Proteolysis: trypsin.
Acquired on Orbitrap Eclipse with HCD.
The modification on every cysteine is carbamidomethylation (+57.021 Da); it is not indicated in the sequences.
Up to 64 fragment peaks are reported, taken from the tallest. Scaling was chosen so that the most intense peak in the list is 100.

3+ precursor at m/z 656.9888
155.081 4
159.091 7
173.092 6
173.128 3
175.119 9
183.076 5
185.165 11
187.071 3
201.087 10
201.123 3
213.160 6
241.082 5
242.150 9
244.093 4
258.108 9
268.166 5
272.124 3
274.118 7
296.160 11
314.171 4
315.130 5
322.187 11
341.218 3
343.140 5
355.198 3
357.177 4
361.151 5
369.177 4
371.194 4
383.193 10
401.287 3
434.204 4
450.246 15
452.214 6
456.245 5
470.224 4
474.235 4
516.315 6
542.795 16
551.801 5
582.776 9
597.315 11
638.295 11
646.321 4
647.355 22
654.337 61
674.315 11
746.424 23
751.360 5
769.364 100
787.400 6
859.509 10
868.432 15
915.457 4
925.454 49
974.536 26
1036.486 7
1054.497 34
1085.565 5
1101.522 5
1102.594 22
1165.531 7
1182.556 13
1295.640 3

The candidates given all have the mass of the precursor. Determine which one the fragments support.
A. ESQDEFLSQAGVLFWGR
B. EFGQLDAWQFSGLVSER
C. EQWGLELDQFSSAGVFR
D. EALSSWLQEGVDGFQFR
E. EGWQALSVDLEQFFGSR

(D)
A count of matched b and y ions gives 1 for A, 1 for B, 3 for C, 17 for D and 3 for E.

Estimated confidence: 99%
Annotation:
769.36 → y6
654.34 → y5
925.45 → y8
1054.50 → y9
868.43 → y7
450.25 → y3
1182.56 → y10
674.32 → b6
322.19 → y2
597.32 → y4
296.16 → b3-H2O
201.09 → b2
383.19 → b4-H2O
175.12 → y1
258.11 → internal QE
242.15 → internal LQ
582.78 → y10-H2O²⁺
159.09 → imm(W)
274.12 → internal SW
1165.53 → y10-NH3
1036.49 → y9-H2O
173.09 → a2
787.40 → b7
343.14 → internal SSW-H2O
1101.52 → b10
361.15 → internal SSW
751.36 → y6-H2O
315.13 → internal QEG
183.08 → b2-H2O
915.46 → b8
314.17 → b3
470.22 → b5-H2O
474.24 → internal LSSW
646.32 → a6
371.19 → internal LQE
173.13 → internal LS-CO
187.07 → internal EG
272.12 → internal GVD
201.12 → internal LS
1295.64 → y11